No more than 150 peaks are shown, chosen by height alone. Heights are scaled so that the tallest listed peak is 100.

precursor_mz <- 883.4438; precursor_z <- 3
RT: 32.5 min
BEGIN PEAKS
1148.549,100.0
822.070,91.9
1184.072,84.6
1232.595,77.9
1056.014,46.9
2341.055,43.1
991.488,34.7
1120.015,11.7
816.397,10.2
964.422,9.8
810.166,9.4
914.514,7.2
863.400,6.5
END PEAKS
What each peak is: y18^2 at 991.488, y19^2 +E at 1056.014, y21^2 +GQ at 1148.549, y22^2 +A at 1184.072, y23^2 +P at 1232.595, y23^3 at 822.070
Ranked matches: {"ALPAGQETDFILVSC[Carbamidomethyl]TGSGVEANRR": "uncertain"}

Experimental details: The sample comes from Arabidopsis thaliana. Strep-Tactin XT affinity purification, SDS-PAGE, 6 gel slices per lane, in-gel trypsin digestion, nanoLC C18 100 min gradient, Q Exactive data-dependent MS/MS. Conditions of this sample: material: rosette leaf, StrepTactin affinity eluate. The protease here was trypsin. Data were collected on Q Exactive.